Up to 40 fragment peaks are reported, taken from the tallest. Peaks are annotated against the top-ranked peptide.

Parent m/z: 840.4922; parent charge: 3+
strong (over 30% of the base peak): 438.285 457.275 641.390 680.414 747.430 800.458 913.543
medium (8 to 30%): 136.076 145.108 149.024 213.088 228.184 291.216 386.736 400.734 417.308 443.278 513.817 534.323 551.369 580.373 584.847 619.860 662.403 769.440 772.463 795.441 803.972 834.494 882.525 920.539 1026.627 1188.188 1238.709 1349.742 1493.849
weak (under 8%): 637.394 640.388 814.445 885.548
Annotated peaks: 641.390: y8++, 747.430: y10++, 800.458: b4, 913.543: b5, 457.275: b5++, 438.285: y2, 680.414: y4, 584.847: y7++, 795.441: y5, 1026.627: b6, 400.734: b4++, 551.369: y3, 1238.709: b8, 920.539: b12++, 513.817: b6++, 772.463: a4, 1493.849: y10, 534.323: y6++, 803.972: y11++, 145.108: whole tag, 291.216: y1, 619.860: b8++, 213.088: int PD, 662.403: y4-H2O, 417.308: b1, 834.494: prec-H2O+++, 580.373: b2, 136.076: imm. Y, 637.394: b3, 885.548: a5, 814.445: int PDITK[iTRAQ4plex]D
Best hit: [iTRAQ4plex]-K[iTRAQ4plex]YGYILPDITK[iTRAQ4plex]DELFK[iTRAQ4plex] - 0.99
Chemical formula: C109[13C]12H191N23[15N]4O30
Bond coverage: 14 of 15
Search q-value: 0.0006
Organism: Homo sapiens

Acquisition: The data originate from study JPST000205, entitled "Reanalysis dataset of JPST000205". This one is from Homo sapiens. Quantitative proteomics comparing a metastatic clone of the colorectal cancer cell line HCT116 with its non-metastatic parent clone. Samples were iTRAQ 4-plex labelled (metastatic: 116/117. Conditions of this sample: strain: HCT116; material: cells; health: colorectal cancer; itraq mix: metastatic clone (116, 117) vs non-metastatic parent clone (114, 115). Proteolytic enzyme: trypsin. Measurements were performed with LTQ Orbitrap Velos as the instrument.